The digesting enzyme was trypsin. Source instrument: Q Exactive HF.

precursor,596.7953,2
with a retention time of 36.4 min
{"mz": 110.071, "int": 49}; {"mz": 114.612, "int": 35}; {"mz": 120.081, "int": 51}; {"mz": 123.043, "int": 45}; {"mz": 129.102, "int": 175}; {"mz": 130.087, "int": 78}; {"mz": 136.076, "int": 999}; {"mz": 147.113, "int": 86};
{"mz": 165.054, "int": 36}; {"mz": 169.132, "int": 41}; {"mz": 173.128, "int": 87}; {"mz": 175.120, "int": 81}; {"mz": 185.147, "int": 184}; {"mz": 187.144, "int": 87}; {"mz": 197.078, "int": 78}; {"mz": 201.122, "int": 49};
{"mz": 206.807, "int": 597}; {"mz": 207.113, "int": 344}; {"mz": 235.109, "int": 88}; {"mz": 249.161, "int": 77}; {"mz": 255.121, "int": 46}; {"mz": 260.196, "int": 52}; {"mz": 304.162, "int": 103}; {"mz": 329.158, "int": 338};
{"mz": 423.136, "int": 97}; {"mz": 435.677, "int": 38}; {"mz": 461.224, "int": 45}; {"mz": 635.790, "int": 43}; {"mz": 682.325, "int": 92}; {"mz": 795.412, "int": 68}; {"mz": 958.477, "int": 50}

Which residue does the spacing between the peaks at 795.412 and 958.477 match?
The gap comes to 163.065. The residue that fits is tyrosine (Y), residue mass 163.063.

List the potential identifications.
AYYLGM[+15.9949]M[+15.9949]ALK, probability 0.90

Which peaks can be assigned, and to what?
129.102 is y1-H2O+ | 130.087 is y1-NH3+ | 136.076 is imm Y | 147.113 is y1+ | 207.113 is a2+ | 235.109 is b2+ | 260.196 is y2+ | 423.136 is internal GM[+15.9949]M[+15.9949]A | 682.325 is y6+ | 795.412 is y7+ | 958.477 is y8+

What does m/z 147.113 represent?
At m/z 147.113 the ion is y1+, which denotes the last residue (K), charge 1+.

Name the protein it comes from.
DNA-directed RNA polymerase subunit beta (PF1564, Q8U0M3), residues 314 to 323.

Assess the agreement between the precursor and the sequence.
With a calculated m/z of 596.7907, the error comes to +7.7 ppm.